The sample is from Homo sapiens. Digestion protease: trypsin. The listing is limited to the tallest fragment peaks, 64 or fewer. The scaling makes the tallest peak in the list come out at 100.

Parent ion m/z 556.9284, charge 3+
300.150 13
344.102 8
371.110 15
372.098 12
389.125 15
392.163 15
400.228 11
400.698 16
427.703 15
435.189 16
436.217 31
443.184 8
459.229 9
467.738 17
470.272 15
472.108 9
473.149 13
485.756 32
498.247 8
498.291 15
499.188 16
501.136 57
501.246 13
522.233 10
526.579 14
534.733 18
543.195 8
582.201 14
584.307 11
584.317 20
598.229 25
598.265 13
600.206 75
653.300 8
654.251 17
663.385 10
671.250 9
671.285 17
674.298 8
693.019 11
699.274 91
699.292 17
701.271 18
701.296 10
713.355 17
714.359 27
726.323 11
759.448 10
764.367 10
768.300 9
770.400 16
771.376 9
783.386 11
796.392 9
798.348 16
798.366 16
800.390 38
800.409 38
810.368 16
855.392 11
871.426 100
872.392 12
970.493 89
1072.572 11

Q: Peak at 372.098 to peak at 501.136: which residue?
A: They sit 129.038 apart, and that matches glutamate (E) (residue mass 129.043).

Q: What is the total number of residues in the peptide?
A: Its length is 15 residues.

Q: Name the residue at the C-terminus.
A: Lysine, K.

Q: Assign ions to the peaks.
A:
| m/z | ion |
|---|---|
| 470.272 | y4 |
| 584.317 | y5 |
| 713.355 | y6 |
| 800.390 | y7 |
| 400.698 | y7^2 |
| 871.426 | y8 |
| 436.217 | y8^2 |
| 970.493 | y9 |
| 485.756 | y9^2 |
| 372.098 | b3 |
| 501.136 | b4 |
| 600.206 | b5 |
| 699.274 | b6 |
| 798.348 | b7 |
| 427.703 | y8-17^2 |
| 582.201 | b5-18 |
| 344.102 | a3 |

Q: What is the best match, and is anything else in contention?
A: GY[Phospho]AEVVVASENSVHK (firm)

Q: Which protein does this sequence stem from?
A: Cleavage and polyadenylation specificity factor subunit 7 (CPSF7, Q8N684), residues 126 to 140.

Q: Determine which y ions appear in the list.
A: y4, y5, y6, y7, y8 and y9.